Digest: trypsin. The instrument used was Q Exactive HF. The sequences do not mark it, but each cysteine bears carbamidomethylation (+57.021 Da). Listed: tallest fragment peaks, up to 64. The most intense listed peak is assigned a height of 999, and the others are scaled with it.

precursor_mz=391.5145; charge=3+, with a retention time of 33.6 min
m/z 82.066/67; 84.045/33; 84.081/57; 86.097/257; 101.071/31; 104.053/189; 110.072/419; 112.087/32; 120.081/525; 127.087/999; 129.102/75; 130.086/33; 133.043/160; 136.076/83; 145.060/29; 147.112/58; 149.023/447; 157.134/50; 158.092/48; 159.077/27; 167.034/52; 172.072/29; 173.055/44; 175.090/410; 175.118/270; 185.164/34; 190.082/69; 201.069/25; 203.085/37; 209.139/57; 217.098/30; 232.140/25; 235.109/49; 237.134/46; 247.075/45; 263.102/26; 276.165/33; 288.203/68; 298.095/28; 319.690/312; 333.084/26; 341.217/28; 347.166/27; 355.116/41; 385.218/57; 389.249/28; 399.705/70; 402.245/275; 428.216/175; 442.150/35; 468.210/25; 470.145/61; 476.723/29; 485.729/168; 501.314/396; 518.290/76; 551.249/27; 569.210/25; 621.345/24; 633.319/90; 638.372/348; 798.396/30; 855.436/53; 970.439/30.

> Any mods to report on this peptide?
No, none to report.

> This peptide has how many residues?
Residues: 10.

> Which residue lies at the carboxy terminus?
Arginine, symbol R.

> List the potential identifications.
AMDGCHVNIR
How sure: firm
Also possible: none in contention

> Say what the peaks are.
86.097 imm L/I, 104.053 imm M, 110.072 imm H, 112.087 imm R-NH3, 133.043 imm C(cam), 145.060 internal DG-CO, 158.092 y1-NH3, 173.055 internal DG, 175.090 a2, 175.118 y1, 203.085 b2, 209.139 internal HV-CO, 237.134 internal HV, 247.075 internal MD, 288.203 y2, 298.095 internal CH, 319.690 y5 2+, 333.084 internal DGC, 355.116 internal GCH, 385.218 y3-NH3, 399.705 y6 2+, 402.245 y3, 428.216 y7 2+, 470.145 internal DGCH, 476.723 y8-H2O 2+, 485.729 y8 2+, 501.314 y4, 551.249 y9 2+, 621.345 y5-NH3, 638.372 y5, 798.396 y6

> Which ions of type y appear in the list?
y1, y2, y3, y4, y5, y6, y7, y8 and y9.

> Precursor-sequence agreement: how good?
The deviation from the calculated m/z of 391.5148 is -0.8 ppm.

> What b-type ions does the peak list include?
b2.

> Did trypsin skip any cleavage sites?
Missed sites: 0.